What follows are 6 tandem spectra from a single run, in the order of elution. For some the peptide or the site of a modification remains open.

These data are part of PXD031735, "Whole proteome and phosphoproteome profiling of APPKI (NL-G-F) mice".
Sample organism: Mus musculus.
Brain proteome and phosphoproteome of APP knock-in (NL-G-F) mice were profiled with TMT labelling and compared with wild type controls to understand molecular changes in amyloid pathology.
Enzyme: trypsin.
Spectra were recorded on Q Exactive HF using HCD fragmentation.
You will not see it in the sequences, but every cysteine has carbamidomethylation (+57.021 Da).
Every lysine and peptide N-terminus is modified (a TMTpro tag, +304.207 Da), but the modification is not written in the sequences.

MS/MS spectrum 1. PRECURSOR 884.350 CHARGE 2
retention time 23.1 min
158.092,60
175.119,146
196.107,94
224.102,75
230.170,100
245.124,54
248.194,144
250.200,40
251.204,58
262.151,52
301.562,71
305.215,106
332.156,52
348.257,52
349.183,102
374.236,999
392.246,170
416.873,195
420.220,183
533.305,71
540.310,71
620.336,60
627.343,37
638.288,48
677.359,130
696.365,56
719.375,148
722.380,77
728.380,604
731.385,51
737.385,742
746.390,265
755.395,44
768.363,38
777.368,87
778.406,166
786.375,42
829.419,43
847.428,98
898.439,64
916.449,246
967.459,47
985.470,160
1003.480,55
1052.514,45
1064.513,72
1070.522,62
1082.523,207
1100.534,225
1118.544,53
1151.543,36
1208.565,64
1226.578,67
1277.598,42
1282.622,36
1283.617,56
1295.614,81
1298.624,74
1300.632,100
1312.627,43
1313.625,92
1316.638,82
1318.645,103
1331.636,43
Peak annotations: 175.12 [y1 +R] | 262.15 [y2 +S] | 349.18 [y3 +S] | 420.22 [y4 +A] | 533.31 [y5 +I] | 620.34 [y6 +S] | 677.36 [y7 +G] | 778.41 [y8 +T] | 158.09 [y1-17] | 245.12 [y2-17] | 332.16 [y3-17] | 847.43 [y9-98] | 638.29 [b3-98] | 305.22 [intact tag]
Peptide matches: {"S[+79.9663]PS[+79.9663]SS[+79.9663]TGSIASSR": "65%", "S[+79.9663]PSS[+79.9663]S[+79.9663]TGSIASSR": "15%", "SPS[+79.9663]S[+79.9663]S[+79.9663]TGSIASSR": "10%", "S[+79.9663]PS[+79.9663]S[+79.9663]STGSIASSR": "5%"}
The doubt is over which residue is modified.
Protein's organism: Mus musculus | Precursor neutral mass: 1766.685 Da

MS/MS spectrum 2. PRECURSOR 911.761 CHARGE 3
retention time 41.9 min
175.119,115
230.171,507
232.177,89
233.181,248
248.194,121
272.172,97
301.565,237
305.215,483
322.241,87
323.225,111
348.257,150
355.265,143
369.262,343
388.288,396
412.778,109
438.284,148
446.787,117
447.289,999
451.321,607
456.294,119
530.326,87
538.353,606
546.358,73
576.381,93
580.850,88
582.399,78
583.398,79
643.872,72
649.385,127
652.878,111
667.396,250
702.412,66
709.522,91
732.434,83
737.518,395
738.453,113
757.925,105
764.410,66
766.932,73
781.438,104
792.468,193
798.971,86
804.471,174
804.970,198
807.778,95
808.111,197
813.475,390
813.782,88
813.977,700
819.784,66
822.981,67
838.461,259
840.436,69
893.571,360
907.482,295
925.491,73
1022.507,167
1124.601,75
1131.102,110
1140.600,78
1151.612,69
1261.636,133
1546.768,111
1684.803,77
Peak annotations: 451.32 [y1 +K] | 538.35 [y2 +S] | 667.40 [y3 +E] | 781.44 [y4 +N] | 838.46 [y5 +G] | 737.52 [b1 +K] | 369.26 [b1(2+)] | 412.78 [b2(2+) +S] | 649.39 [y3-18] | 764.41 [y4-17] | 907.48 [y6-98] | 1022.51 [y7-98] | 893.57 [b3-98] | 447.29 [b3-98(2+)] | 709.52 [a1] | 305.22 [intact tag]
Peptide matches: {"KSS[+79.9663]PSTGS[+79.9663]LDS[+79.9663]GNESK": "30%", "KSS[+79.9663]PST[+79.9663]GSLDS[+79.9663]GNESK": "30%", "KSS[+79.9663]PS[+79.9663]TGSLDS[+79.9663]GNESK": "20%", "KSS[+79.9663]PST[+79.9663]GS[+79.9663]LDSGNESK": "5%"}
The doubt is over which residue is modified.
Protein's organism: Mus musculus | Precursor neutral mass: 2732.261 Da

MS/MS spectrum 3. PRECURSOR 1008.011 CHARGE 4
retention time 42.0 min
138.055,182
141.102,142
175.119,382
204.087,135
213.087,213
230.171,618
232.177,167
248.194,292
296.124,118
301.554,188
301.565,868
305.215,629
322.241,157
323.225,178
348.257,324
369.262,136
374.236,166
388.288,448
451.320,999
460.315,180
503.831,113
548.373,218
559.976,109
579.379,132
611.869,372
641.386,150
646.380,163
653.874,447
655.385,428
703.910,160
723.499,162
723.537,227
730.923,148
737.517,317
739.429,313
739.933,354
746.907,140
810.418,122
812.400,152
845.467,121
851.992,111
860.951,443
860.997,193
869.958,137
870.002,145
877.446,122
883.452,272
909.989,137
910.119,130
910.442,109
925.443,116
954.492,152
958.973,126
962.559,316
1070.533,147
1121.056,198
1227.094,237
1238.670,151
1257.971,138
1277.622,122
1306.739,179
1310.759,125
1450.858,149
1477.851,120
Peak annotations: 451.32 [y1 +K] | 579.38 [y2 +Q] | 962.56 [y6] | 1306.74 [y9 +TSR] | 653.87 [y9(2+)] | 746.91 [y11(2+) +AD] | 883.45 [y14(2+) +SGE] | 954.49 [y16(2+) +AA] | 737.52 [b1 +K] | 369.26 [b1(2+)] | 460.32 [b3-98(2+)] | 503.83 [b4-98(2+)] | 611.87 [b6-98(2+)] | 655.39 [b7-98(2+)] | 703.91 [b8-98(2+)] | 1477.85 [b9-98] | 739.43 [b9-98(2+)] | 845.47 [b11-98(2+)] | 305.22 [intact tag] | 739.93 [b9-98(2+)+i]
Peptide matches: {"KLS[+79.9663]SSESPAPDTGSSAASGEADTSRPGTQQK with an M+2 precursor": "85%", "KLSS[+79.9663]SESPAPDTGSSAASGEADTSRPGTQQK with an M+2 precursor": "10%"}
The doubt is over which residue is modified.
Theoretical neutral mass: 4026.0001 Da | Protein's organism: Mus musculus | Precursor neutral mass: 4028.015 Da (M+2 peak) | Residues the ladder does not order: L2-S15, S18-E20, A21-D22, T23-R25, P26-Q29

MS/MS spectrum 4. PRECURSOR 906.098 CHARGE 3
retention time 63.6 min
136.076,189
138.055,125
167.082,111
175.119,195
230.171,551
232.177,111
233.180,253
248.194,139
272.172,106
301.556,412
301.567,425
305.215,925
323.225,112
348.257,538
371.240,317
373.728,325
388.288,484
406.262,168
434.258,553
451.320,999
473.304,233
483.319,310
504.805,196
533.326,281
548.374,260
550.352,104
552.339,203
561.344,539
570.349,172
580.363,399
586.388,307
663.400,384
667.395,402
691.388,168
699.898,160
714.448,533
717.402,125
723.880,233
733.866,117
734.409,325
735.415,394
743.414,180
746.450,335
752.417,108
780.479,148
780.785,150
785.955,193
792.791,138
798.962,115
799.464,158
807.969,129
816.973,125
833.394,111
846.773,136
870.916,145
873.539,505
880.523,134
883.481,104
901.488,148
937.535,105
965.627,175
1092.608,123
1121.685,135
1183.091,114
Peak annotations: 451.32 [y1 +K] | 580.36 [y2 +E] | 937.54 [y5 +PLM[+15.9949]] | 434.26 [b1 +E] | 533.33 [b2 +V] | 965.63 [b3 +K] | 483.32 [b3(2+)] | 663.40 [y3-64] | 873.54 [y5-64] | 1121.69 [b5-98] | 561.34 [b5-98(2+)] | 406.26 [a1] | 305.22 [intact tag]
Peptide matches: {"EVKSS[+79.9663]PS[+79.9663]ES[+79.9663]PLM[+15.9949]EK": "85%", "EVKS[+79.9663]SPS[+79.9663]ES[+79.9663]PLM[+15.9949]EK": "10%"}
The doubt is over which residue is modified.
Theoretical neutral mass: 2715.2702 Da | Protein's organism: Mus musculus | Precursor neutral mass: 2715.272 Da | Residues the ladder does not order: S4-S9, P10-M12

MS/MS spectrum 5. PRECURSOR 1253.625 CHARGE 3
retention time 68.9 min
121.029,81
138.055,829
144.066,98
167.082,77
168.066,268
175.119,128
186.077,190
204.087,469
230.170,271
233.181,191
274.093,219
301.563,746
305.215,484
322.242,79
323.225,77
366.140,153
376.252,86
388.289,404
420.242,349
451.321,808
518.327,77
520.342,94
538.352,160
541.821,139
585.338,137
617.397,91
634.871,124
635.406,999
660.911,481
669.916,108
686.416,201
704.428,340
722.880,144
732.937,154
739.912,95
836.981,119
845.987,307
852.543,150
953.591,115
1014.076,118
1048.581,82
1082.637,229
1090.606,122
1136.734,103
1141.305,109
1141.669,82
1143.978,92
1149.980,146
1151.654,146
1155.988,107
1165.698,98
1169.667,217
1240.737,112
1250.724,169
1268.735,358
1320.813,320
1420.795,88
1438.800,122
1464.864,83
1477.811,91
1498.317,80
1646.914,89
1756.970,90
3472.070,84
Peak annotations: 451.32 [y1 +K] | 538.35 [y2 +S] | 635.41 [y3 +P] | 420.24 [b1 +D] | 852.54 [b2 +K] | 953.59 [b3 +T] | 1082.64 [b4 +E] | 541.82 [b4(2+)] | 1169.67 [b5 +S] | 585.34 [b5(2+)] | 1268.74 [b6 +V] | 634.87 [b6(2+)] | 520.34 [y2-18] | 617.40 [y3-18] | 704.43 [y4-98] | 1136.73 [y5-98] | 1320.81 [y7-98] | 660.91 [y7-98(2+)] | 1464.86 [y9-98] | 732.94 [y9-98(2+)] | 845.99 [y11-98(2+)] | 1151.65 [b5-18] | 1250.72 [b6-18] | 1438.80 [b8-98] | 1141.67 [a5] | 1240.74 [a6] | 305.22 [intact tag]
Peptide matches: {"DKTESVTS[+79.9663]GPLS[+79.9663]PEGSPSKS[+79.9663]PSK": "85%", "DKTESVT[+79.9663]SGPLS[+79.9663]PEGSPSKS[+79.9663]PSK": "10%"}
The doubt is over which residue is modified.
Theoretical neutral mass: 3757.8612 Da | Protein's organism: Mus musculus | Precursor neutral mass: 3757.853 Da | Residues the ladder does not order: T7-S20

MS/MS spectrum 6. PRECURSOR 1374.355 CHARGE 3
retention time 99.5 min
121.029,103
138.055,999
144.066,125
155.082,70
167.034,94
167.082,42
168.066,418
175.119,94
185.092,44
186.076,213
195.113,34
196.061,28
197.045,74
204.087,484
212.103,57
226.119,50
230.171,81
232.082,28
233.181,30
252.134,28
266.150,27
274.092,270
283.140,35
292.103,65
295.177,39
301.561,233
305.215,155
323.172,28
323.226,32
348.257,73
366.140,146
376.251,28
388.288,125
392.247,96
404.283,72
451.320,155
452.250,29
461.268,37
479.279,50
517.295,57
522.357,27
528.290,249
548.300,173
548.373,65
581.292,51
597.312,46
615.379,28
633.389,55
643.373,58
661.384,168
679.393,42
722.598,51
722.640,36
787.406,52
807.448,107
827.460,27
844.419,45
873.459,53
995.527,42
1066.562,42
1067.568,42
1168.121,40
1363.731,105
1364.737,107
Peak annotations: 175.12 [y1 +R] | 528.29 [y5] | 392.25 [b1 +S] | 479.28 [b2 +S] | 679.39 [b4 +SL] | 597.31 [y6-98] | 807.45 [y8-98] | 995.53 [y10-98] | 1066.56 [y11-98] | 1363.73 [y14-98] | 461.27 [b2-18] | 548.30 [b3-18] | 661.38 [b4-18] | 305.22 [intact tag] | 1067.57 [y11-98+i] | 1364.74 [y14-98+i]
Peptide matches: {"SSSLPS[+79.9663]ASGDSSNLPNAPATKPSIASTPLS[+79.9663]PQAGR with an M+2 precursor": "55%", "SSSLPSAS[+79.9663]GDSSNLPNAPATKPSIASTPLS[+79.9663]PQAGR with an M+2 precursor": "20%", "SSS[+79.9663]LPSASGDSSNLPNAPATKPSIASTPLS[+79.9663]PQAGR with an M+2 precursor": "10%"}
The doubt is over which residue is modified.
Precursor neutral mass: 4120.043 Da (M+2 peak)